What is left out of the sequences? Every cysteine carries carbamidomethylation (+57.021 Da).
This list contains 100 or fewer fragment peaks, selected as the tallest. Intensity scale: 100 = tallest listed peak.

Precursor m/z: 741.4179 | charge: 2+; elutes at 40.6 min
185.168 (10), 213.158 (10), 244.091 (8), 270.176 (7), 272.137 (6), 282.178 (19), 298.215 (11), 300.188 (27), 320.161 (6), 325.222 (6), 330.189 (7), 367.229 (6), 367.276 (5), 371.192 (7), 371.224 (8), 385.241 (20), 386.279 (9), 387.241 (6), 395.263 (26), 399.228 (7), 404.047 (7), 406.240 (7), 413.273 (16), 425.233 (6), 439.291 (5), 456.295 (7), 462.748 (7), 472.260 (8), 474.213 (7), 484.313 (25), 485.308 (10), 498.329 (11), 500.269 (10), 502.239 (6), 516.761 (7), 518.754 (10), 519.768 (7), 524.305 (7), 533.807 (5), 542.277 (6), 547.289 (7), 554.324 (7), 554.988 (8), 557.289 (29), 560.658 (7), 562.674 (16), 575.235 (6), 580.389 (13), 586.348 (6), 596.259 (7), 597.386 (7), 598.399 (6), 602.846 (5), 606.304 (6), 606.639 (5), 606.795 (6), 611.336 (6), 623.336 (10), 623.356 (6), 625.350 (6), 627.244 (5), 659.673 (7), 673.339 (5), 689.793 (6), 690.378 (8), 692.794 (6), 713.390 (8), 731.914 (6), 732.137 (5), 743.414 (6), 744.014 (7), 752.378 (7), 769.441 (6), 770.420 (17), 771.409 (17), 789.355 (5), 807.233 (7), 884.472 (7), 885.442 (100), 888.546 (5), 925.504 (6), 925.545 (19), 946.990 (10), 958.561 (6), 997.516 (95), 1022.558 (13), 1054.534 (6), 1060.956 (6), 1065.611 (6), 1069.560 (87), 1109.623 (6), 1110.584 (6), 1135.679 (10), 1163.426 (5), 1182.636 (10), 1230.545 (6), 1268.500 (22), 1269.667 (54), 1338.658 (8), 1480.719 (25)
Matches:
- LVSIAIDGRPLAAGE 0.99
Modified residues: none
Molecular formula: C65H112N18O21
Calculated monoisotopic mass: 1480.8249 Da
Mass error: -2.5 ppm
Matched intensity: 42%
Bond coverage: 9 of 14
Taxon: Caulobacter vibrioides
Termini: one end was not made by the enzyme
Residues the ladder does not order: L1-V2, P10-L11, A12-E15
Assigned peaks: [(557.289, "y6+"), (713.390, "y7+"), (770.420, "y8+"), (885.442, "y9+"), (1069.560, "y11+"), (1182.636, "y12+"), (1269.667, "y13+"), (213.158, "b2+"), (300.188, "b3+"), (413.273, "b4+"), (484.313, "b5+"), (597.386, "b6+"), (769.441, "b8+"), (925.545, "b9+"), (1135.679, "b11+"), (282.178, "b3-H2O+"), (395.263, "b4-H2O+"), (185.168, "a2+"), (371.224, "int. VSIA"), (385.241, "int. SIAI")]

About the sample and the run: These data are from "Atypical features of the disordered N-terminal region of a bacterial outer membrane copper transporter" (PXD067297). Sample origin: Caulobacter vibrioides NA1000. Recorded for this sample: strain: NA1000; medium: PYE. The protein sample was treated with trypsin for digestion. MS/MS acquired on timsTOF Pro.